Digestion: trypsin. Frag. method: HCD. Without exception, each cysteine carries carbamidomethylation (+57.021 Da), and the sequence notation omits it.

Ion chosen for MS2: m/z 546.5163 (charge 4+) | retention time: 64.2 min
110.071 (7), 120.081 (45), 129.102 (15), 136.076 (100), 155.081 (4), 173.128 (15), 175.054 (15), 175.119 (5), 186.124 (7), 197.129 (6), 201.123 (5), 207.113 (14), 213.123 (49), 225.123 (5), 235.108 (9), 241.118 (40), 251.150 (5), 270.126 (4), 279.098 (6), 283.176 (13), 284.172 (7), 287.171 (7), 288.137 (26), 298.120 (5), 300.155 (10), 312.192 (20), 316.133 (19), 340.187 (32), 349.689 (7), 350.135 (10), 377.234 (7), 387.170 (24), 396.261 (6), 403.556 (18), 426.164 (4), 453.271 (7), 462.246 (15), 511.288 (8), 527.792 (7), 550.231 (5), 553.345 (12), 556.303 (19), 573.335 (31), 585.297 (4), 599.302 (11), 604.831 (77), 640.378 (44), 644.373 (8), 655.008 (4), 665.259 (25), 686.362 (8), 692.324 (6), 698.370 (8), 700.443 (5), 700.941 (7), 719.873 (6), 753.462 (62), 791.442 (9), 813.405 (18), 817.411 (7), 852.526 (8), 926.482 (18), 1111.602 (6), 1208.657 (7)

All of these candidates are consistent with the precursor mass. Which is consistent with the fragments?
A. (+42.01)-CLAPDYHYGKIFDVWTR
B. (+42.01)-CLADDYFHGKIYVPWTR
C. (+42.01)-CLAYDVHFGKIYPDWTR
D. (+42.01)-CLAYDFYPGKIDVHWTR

D fits best. Totals of matched b and y ions: 4 for A, 4 for B, 7 for C and 20 for D.

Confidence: confident
Peak annotations:
imm Y 136.076
y10(2+) 604.831
imm F 120.081
a2 288.137
b5 665.259
b3 387.170
y9(2+) 556.303
b2 316.133
y6 813.405
y10(3+) 403.556
y7 926.482
a1 175.054
y3 462.246
internal AY-CO 207.113
internal PGK 283.176
y4 599.302
y4(2+) 300.155
internal AYD 350.135
internal AY 235.108
y5 698.370
y11(2+) 686.362
internal PGKID 511.288
y5(2+) 349.689
y8(2+) 527.792
internal GK 186.124
y10 1208.657
y13(2+) 817.411
imm H 110.071
internal PGKI 396.261
y9 1111.602
internal YD 279.098
b2-H2O 298.120
y1 175.119
b4 550.231
internal PG 155.081
internal YDF 426.164